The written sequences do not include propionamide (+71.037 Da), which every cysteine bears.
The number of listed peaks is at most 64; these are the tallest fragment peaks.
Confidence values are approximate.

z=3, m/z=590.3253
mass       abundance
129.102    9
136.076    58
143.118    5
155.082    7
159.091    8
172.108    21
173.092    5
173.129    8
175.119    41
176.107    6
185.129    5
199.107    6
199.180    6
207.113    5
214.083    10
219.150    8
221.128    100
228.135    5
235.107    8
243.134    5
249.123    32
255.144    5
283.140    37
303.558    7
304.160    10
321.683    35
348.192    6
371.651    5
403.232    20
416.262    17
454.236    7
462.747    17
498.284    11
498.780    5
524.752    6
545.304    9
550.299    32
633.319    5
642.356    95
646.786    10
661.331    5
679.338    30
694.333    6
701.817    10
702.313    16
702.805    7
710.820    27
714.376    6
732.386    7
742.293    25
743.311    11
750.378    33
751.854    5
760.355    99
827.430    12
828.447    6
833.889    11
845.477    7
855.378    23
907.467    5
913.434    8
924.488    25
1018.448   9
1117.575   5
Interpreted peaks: 175.119 [y(1)+], 416.262 [y(4)+], 545.304 [y(5)+], 642.356 [y(6)+], 321.683 [y(6)++], 827.430 [y(8)+], 924.488 [y(9)+], 462.747 [y(9)++], 498.284 [b(5)+], 732.386 [b(7)+], 845.477 [b(8)+], 907.467 [y(9)-NH3+], 454.236 [y(9)-NH3++], 714.376 [b(7)-H2O+], 129.102 [a(2)+], 283.140 [internal-PGQ], 348.192 [internal-SFL]
ID: VGVLESFLPGQPEAVAR
Confidence: 99%
Other possibilities: none
Mods: none; Elemental formula: C80H129N21O24; Explained intensity: 32%; Cleavages seen: 8 of 16; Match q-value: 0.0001; Protein's organism: Bos taurus; Residues the ladder does not order: V1-E5, S6-F7, G10-Q11, A14-A16

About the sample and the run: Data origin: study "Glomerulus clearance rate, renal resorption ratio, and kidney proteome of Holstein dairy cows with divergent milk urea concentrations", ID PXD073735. The sample under study is from Bos taurus. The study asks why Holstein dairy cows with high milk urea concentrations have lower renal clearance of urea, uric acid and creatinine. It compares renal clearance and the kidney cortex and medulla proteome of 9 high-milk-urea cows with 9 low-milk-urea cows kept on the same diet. Sample details: strain: German Holstein; material: kidney cortex and medulla; medium: total mixed ration, 15% crude protein. For digestion, trypsin was used. Mass spectrometer used: Q Exactive HF.